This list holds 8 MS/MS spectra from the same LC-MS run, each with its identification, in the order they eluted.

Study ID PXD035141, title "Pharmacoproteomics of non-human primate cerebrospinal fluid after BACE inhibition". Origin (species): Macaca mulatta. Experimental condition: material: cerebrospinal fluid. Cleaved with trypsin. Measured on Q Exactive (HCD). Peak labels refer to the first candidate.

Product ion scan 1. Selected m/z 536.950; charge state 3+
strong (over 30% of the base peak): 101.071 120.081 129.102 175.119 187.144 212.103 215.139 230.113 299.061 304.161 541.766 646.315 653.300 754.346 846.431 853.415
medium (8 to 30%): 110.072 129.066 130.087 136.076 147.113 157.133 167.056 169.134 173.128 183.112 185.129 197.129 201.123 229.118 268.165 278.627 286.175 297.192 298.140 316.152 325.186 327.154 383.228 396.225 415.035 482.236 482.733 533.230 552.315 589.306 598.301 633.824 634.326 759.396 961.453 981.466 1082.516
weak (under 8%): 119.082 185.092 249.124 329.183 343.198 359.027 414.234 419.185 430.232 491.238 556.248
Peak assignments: y1 +R (175.119); y2 +E (304.161); y3 +D (419.185); y4 +H (556.248); y4²⁺ (278.627); y5 +P (653.300); y5²⁺ (327.154); y6 +T (754.346); y7 +V (853.415); y8 +Q (981.466); y8²⁺ (491.238); y9 +T (1082.516); y9²⁺ (541.766); y10²⁺ +L (598.301); y11²⁺ +A (633.824); b2 +GA (129.066); b3 +T (230.113); b4 +L (343.198); b5 +A (414.234); y8-H2O²⁺ (482.236); y8-NH3²⁺ (482.733); y10-H2O²⁺ (589.306); b3-H2O (212.103); b4-H2O (325.186); b5-H2O (396.225); a2 (101.071); internal LA-CO (157.133); internal VT-CO (173.128); internal VT-H2O (183.112); internal LA (185.129); internal TL-CO (187.144); internal TL-H2O (197.129); internal VT (201.123); internal TL (215.139); internal ATL-H2O (268.165); internal ATL (286.175); internal TQV (329.183); internal TQVT (430.232); imm H (110.072); y11²⁺ iso1 (634.326)
ID: GATLALTQVTPHDER (0.99)
Likely co-fragmented peptide: IDSLLENDR (2+), giving b2 (229.118); b3 (316.152); y4 (533.230); y5 (646.315); y6 (759.396); y7 (846.431); y8 (961.453)

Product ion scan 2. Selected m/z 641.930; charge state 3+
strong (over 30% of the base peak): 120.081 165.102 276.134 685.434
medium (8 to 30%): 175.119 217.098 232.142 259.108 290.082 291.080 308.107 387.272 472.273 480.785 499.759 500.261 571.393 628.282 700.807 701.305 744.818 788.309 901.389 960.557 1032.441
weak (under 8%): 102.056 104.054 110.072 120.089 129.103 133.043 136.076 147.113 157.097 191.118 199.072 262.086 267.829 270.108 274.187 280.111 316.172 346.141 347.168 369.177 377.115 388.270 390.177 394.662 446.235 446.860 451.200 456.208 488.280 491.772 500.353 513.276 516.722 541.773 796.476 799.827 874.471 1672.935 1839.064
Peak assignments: y1 +R (175.119); y2 +G (232.142); y3 +D (347.168); y6 +GSH (628.282); y7 +C(cam) (788.309); y7²⁺ (394.662); y8 +L (901.389); y8²⁺ (451.200); y9 +M (1032.441); y9²⁺ (516.722); y13²⁺ (700.807); b2 +FC(cam) (308.107); a2 (280.111); internal PDG (270.108); internal PDGV (369.177); internal C(cam)ES (377.115); imm E (102.056); imm M (104.054); imm H (110.072); imm F (120.081); imm C(cam) (133.043); y13²⁺ iso1 (701.305)
ID: FC(cam)ESPDGVMLC(cam)GSHDGR (0.99)

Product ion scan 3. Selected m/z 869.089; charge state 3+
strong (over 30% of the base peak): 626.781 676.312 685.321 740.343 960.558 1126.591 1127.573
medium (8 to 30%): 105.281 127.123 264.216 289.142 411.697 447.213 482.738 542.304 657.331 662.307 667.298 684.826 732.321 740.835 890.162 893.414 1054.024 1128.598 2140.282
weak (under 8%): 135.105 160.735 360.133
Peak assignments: y5 (542.304); y6 +D (657.331); y11 (1126.591); b7 (685.321); b8²⁺ +H (411.697); b9 +A (893.414); b9²⁺ (447.213); b10²⁺ +A (482.738); b12²⁺ +C(cam)Q (626.781); b13²⁺ +V (676.312); b14²⁺ +Q (740.343); b13-H2O²⁺ (667.298); internal AC(cam)Q (360.133)
ID: RDGDGALHAAC(cam)QVQPSATLDAAQPR (0.90)
Species: Macaca mulatta

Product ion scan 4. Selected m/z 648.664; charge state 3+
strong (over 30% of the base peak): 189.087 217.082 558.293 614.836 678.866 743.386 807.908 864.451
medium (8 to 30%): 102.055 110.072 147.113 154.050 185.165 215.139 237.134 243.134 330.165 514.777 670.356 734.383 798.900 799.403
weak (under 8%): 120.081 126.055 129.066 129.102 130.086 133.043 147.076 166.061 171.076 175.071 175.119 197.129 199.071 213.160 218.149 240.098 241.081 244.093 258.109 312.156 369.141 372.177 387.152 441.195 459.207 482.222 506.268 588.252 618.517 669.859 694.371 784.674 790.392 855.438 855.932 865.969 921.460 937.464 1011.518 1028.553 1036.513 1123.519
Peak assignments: y1 +R (175.119); y9 (1028.553); y9²⁺ (514.777); y10²⁺ +S (558.293); y11²⁺ +L (614.836); y12²⁺ +Q (678.866); y13²⁺ +E (743.386); y14²⁺ +E (807.908); y15²⁺ +L (864.451); b2 +SE (217.082); b3 +L (330.165); b4 +E (459.207); b5 +E (588.252); y9-NH3 (1011.518); y9-NH3²⁺ (506.268); y12-H2O²⁺ (669.859); y12-NH3²⁺ (670.356); y13-H2O²⁺ (734.383); y14-H2O²⁺ (798.900); y15-H2O²⁺ (855.438); y15-NH3²⁺ (855.932); b2-H2O (199.071); b3-H2O (312.156); b4-H2O (441.195); a2 (189.087); internal PV (197.129); internal EL-CO (215.139); internal EQ-H2O (240.098); internal EL (243.134); internal EQ (258.109); internal EEQ-H2O (369.141); internal ELE (372.177); internal EEQ (387.152); imm E (102.055); y14-H2O²⁺ iso1 (799.403)
ID: SELEEQLSPVAEETRAR (0.90)
Species: Macaca mulatta

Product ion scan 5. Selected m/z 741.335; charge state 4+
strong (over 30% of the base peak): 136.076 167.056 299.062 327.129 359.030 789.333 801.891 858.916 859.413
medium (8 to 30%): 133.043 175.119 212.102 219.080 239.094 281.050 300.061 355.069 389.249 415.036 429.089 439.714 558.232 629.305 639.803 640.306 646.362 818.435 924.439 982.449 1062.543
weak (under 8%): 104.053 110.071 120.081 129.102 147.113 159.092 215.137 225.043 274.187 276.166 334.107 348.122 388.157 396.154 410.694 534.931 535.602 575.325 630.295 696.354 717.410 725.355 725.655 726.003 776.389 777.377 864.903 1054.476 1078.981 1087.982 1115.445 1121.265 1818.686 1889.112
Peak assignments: y1 +R (175.119); y7²⁺ (439.714); y10²⁺ +WVD (639.803); y11²⁺ +L (696.354); y13²⁺ +PN (801.891); y13³⁺ (534.931); y14²⁺ +N (858.916); y15²⁺ +M (924.439); b3 +YSH (388.157); b6 +AGI (629.305); b7 +C(cam) (789.333); b10 +PND (1115.445); b10²⁺ (558.232); y18-NH3²⁺ (1078.981); internal PND (327.129); imm M (104.053); imm H (110.071); imm C(cam) (133.043); imm Y (136.076); imm W (159.092); y10²⁺ iso1 (640.306); y14²⁺ iso1 (859.413)
ID: YSHAGIC(cam)PNDMNPNLWVDAQSTC(cam)RR (0.90)

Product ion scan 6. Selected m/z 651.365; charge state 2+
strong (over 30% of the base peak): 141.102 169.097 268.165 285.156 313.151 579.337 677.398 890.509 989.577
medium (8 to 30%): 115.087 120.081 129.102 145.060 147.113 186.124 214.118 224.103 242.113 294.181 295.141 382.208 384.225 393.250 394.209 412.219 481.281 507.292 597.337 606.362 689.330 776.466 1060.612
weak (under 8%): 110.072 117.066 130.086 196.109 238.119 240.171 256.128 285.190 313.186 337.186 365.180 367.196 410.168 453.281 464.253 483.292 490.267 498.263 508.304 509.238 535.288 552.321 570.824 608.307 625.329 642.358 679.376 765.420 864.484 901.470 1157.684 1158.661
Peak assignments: y1 +K (147.113); y2 +F (294.181); y3 +V (393.250); y4 +N (507.292); y5 +V (606.362); y6 +A (677.398); y7 +V (776.466); y8 +N (890.509); y9 +V (989.577); y10 +A (1060.612); y11²⁺ +P (579.337); b2 +GS (145.060); b3 +P (242.113); b4 +A (313.151); b5 +V (412.219); b7 +NV (625.329); y1-H2O (129.102); y1-NH3 (130.086); y4-NH3 (490.267); y11-NH3²⁺ (570.824); b3-H2O (224.103); b4-H2O (295.141); b5-H2O (394.209); b6-NH3 (509.238); b7-NH3 (608.307); a2 (117.066); a3 (214.118); a4 (285.156); a5 (384.225); a7 (597.337); p-H2O²⁺ (642.358); internal PA-CO (141.102); internal PA (169.097); internal SPA-H2O (238.119); internal SPA (256.128); internal PAV (268.165); internal VNV (313.186); internal PAVN (382.208); imm F (120.081)
ID: GSPAVNVAVNVFK (0.99)

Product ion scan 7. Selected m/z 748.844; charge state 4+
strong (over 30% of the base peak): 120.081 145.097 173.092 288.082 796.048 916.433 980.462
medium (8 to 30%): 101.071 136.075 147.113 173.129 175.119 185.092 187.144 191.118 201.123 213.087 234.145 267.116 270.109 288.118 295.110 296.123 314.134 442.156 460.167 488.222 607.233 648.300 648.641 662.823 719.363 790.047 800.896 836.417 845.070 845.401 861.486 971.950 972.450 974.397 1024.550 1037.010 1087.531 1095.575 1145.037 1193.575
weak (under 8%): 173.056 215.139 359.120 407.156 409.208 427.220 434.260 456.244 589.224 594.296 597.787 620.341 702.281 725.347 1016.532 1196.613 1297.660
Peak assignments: y1 +R (175.119); y7²⁺ (488.222); y9²⁺ +LV (594.296); y10²⁺ +H (662.823); y11²⁺ +I (719.363); y12²⁺ +Y (800.896); y13²⁺ +A (836.417); y14²⁺ +C(cam) (916.433); y15²⁺ +Q (980.462); y16²⁺ +I (1037.010); y17²⁺ +T (1087.531); y17³⁺ (725.347); y18²⁺ +D (1145.037); y19²⁺ +P (1193.575); y19³⁺ (796.048); y20³⁺ +F (845.070); b2 +TA (173.092); b3 +D (288.118); b5 +GD (460.167); b6 +F (607.233); y15-NH3²⁺ (971.950); b3-H2O (270.109); b5-H2O (442.156); b6-H2O (589.224); a2 (145.097); internal DG (173.056); internal PD-CO (185.092); internal TI-CO (187.144); internal PD (213.087); internal TI (215.139); internal DGD (288.082); internal PDT-H2O (296.123); internal PDT (314.134); internal ADGD (359.120); internal PDTI (427.220); imm Q (101.071); imm F (120.081); imm Y (136.075); y20³⁺ iso1 (845.401); y15-NH3²⁺ iso1 (972.450)
ID: TADGDFPDTIQC(cam)AYIHLVPREEC(cam)ER (0.99)
Species: Macaca mulatta

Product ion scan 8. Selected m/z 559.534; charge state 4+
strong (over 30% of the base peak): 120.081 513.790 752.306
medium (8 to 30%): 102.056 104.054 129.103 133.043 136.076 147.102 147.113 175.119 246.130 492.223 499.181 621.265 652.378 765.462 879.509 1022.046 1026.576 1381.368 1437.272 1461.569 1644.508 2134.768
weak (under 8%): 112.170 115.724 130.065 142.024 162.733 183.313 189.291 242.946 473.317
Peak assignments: y1 +K (147.113); y4 +C(cam)QG (492.223); y5 +E (621.265); y6 +M (752.306); b6 (652.378); b7 +I (765.462); b8 +N (879.509); b9 +F (1026.576); b9²⁺ (513.790); y1-H2O (129.103); imm E (102.056); imm M (104.054); imm F (120.081); imm C(cam) (133.043)
ID: LVRPADINFLAC(cam)IMEC(cam)QGK (0.90)